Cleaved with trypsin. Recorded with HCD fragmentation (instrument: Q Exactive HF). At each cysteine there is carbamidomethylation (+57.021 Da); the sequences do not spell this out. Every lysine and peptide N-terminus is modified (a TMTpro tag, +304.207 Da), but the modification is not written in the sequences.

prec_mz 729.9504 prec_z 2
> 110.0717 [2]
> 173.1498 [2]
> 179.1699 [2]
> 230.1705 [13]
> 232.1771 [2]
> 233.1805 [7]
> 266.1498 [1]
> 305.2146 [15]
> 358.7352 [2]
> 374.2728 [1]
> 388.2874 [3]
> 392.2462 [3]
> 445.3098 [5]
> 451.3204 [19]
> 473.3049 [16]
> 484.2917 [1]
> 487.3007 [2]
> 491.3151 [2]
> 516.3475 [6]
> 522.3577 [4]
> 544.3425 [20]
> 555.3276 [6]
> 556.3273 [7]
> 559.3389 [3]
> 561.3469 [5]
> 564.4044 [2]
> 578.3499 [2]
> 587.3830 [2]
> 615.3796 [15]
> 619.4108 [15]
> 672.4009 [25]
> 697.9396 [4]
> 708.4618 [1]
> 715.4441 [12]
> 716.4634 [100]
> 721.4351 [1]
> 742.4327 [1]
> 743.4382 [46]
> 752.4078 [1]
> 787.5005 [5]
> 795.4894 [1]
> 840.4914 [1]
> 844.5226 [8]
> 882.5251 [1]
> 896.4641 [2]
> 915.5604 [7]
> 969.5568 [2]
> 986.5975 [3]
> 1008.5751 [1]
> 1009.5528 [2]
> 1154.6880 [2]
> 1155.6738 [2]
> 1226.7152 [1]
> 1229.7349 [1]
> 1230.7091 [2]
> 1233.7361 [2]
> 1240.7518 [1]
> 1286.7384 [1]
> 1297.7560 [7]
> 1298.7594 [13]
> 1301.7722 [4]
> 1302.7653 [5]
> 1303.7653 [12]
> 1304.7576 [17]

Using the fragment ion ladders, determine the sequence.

Precursor m/z 729.9504, charge 2+, neutral mass 1457.886 Da.

Reading the y ions from the C-terminus, with water plus a proton (19.018) as the start:
y1 451.3204: +432.3026 = K(+304.21)
y2 522.3577: +71.0373 = A
y3 619.4108: +97.0531 = P
y4 716.4634: +97.0526 = P
y5 787.5005: +71.0371 = A
y6 844.5226: +57.0221 = G
y7 915.5604: +71.0378 = A
y8 986.5975: +71.0371 = A
Whole peptide (MH+) minus the last y ion: 472.30 = possibly A + P, after taking off the terminal +304.21

b ladder, read from the N-terminal end, beginning with a proton (1.007):
b2 473.3049: +472.2976 = possibly A + P, after taking off the terminal +304.21
b3 544.3425: +71.0376 = A
b4 615.3796: +71.0371 = A
b5 672.4009: +57.0213 = G
b6 743.4382: +71.0373 = A
b7 840.4914: +97.0532 = P
b9 1008.5751: +168.0837 = possibly A + P
How far from the last b ion to MH+ minus water? 432.31 = K(+304.21)

The steps fix [gap 472.2976]AAGAPPAK, where a mass stands for residues that they leave open.

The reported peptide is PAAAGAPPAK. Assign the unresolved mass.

472.2976 Da is [TMTpro]-PA, whose residues add up to 472.297.
Calculated mass 1457.885 Da; observed 1457.886 Da.

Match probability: 0.99
Annotation: int(APP) = 266.1498, whole tag = 305.2146, a1 = 374.2728, a2 = 445.3098, y1 = 451.3204, b2 = 473.3049, a3 = 516.3475, y2 = 522.3577, b3 = 544.3425, a4 = 587.3830, b4 = 615.3796, y3 = 619.4108, b5 = 672.4009, a6 = 715.4441, y4 = 716.4634, prec-NH3^2+ = 721.4351, b6 = 743.4382, y5 = 787.5005, b7 = 840.4914, y6 = 844.5226, y7 = 915.5604, y8 = 986.5975, b9 = 1008.5751